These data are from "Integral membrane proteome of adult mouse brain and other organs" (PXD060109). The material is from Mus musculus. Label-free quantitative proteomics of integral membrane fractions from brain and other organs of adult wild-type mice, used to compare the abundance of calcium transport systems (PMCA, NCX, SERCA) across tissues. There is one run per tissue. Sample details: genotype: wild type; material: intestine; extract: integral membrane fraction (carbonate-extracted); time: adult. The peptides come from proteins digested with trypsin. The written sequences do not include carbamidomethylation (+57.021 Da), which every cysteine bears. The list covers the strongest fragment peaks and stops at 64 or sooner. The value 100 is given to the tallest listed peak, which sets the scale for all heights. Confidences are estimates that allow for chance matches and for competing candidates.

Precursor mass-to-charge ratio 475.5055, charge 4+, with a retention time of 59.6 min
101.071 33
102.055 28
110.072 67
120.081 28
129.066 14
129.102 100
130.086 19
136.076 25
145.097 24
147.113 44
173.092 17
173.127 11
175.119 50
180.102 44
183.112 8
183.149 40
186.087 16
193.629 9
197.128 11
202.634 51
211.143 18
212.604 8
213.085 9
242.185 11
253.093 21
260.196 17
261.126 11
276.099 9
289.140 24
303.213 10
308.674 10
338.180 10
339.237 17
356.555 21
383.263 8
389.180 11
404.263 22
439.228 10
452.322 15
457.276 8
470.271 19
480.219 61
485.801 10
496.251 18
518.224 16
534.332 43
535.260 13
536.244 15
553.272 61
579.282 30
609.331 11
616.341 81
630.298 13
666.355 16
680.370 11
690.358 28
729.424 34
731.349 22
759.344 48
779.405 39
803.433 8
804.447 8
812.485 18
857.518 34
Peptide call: IM[Oxidation]QEEGQPLKLPDTKR
How sure: 99%
Could also be: none close
Modifications: oxidation on M2; Elemental formula: C81H139N23O27S; Calculated mass: 1897.9931 Da; Matched intensity: 33%; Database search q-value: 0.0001; Protein match: PAT complex subunit CCDC47 (Ccdc47, Q9D024); Residues: 342-357; Species: Mus musculus; Precursor neutral mass: 1897.993 Da; Residues the ladder does not order: I1-M2, E5-Q7, P12-D13
Peaks accounted for: y5 at 616.34, y3 2+ at 202.63, y1 at 175.12, y9 2+ at 534.33, y6 at 729.42, y7 at 857.52, imm. Q at 101.07, imm. E at 102.06, y3 at 404.26, y9 3+ at 356.56, int(PLK) at 339.24, b4 at 518.22, int(PLKL) at 452.32, b2-CH4SO at 197.13, b3 at 389.18, b2 at 261.13, y2 at 303.21, y5 2+ at 308.67, y8 2+ at 485.80, y3-H2O 2+ at 193.63
Apparently also in the isolation window: ARLECEINTYR, charge 3, m/z 475.57; its peaks: y2 at 338.18, y3 at 439.23, b4 at 470.27, y4 at 553.27, b5 at 630.30, y5 at 666.36, b6 at 759.34